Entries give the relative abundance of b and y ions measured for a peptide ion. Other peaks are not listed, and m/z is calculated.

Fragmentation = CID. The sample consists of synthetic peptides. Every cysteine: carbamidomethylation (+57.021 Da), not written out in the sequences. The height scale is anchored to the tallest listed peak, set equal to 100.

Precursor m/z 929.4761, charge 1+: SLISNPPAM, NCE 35
318.148 5 y3
415.201 100 y4
529.244 7 y5
612.335 4 b6
616.276 7 y6
729.360 3 y7
780.425 13 b8

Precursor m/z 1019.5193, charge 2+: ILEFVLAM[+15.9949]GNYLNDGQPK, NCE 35
356.218 5 b3
372.224 7 y3
429.246 18 y4
503.286 11 b4
524.757 11 y9^2+
544.273 32 y5
553.267 5 y10^2+
602.355 27 b5
626.785 5 y11^2+
658.315 41 y6
662.304 9 y12^2+
715.439 27 b6
718.846 14 y13^2+
768.380 11 y14^2+
771.400 55 y7
786.476 25 b7
841.914 14 y15^2+
906.435 34 y16^2+
933.511 52 b8
934.463 70 y8
962.977 20 y17^2+
990.533 98 b9
1048.506 36 y9
1104.576 30 b10
1105.527 100 y10
1252.563 64 y11
1267.639 70 b11
1323.600 98 y12
1380.723 48 b12
1436.684 73 y13
1494.766 27 b13
1535.752 18 y14
1609.793 11 b14
1666.815 14 b15
1682.821 9 y15
1794.873 86 b16
1891.926 9 b17

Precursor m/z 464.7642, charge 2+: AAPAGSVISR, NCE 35
311.171 2 b4
375.235 1 y3
393.727 100 y8^2+
455.225 2 b6
618.357 4 y6
786.447 2 y8

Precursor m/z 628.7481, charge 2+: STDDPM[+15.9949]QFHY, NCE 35
182.081 2 y1
189.087 9 b2
304.114 10 b3
319.140 11 y2
419.141 74 b4
466.208 19 y3
477.195 6 y7^2+
516.194 6 b5
534.708 26 y8^2+
538.211 23 b9^2+
585.232 9 y9^2+
594.267 14 y4
663.229 9 b6
741.302 5 y5
791.288 9 b7
838.355 100 y6
938.356 7 b8
953.382 26 y7
1068.409 45 y8
1075.415 2 b9

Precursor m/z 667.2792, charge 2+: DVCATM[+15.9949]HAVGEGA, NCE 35
333.140 16 y4
375.133 2 b3
432.209 3 y5
446.170 1 b4
451.678 2 b8^2+
501.213 11 b9^2+
529.723 4 b10^2+
547.218 2 b5
560.232 11 y11^2+
594.245 100 b11^2+
609.766 15 y12^2+
622.755 18 b12^2+
640.305 4 y7
787.340 3 y8
888.388 3 y9
902.349 6 b8
959.425 3 y10
1001.418 66 b9
1058.439 6 b10
1119.456 2 y11
1187.482 4 b11

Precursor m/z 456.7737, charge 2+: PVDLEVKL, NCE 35
132.102 2 y1
197.128 25 b2
244.658 1 y4^2+
260.197 18 y2
312.155 28 b3
358.713 8 y6^2+
359.265 46 y3
391.226 9 b7^2+
425.239 11 b4
488.308 7 y4
554.282 49 b5
601.392 14 y5
653.350 49 b6
716.419 100 y6
781.445 12 b7
815.487 15 y7